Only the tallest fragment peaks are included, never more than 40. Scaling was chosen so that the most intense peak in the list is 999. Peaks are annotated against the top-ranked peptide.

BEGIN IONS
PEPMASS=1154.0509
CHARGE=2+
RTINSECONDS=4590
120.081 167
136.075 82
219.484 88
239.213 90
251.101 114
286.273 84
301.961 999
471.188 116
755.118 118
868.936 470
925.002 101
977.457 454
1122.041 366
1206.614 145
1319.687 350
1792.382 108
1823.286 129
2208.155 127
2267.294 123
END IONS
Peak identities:
  977.457 y8
  1206.614 y10
  1319.687 y11
  251.101 b2
  471.188 b4
  120.081 Imm-F
  136.075 Imm-Y
Best match: SYYGVDM(+15.99)GVLTKPFAEEQEK - fairly high
Bond coverage: 5 of 19
Stretches of unproven order: S1-Y2, Y3-G4, V5-V9, T11-K12, P13-K20

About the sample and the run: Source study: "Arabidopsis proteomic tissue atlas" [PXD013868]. In terms of species, the sample is from Arabidopsis thaliana. Sample conditions: strain: Columbia-0; genotype: wild type. enzyme=trypsin. Which instrument and fragmentation? Q Exactive HF and HCD.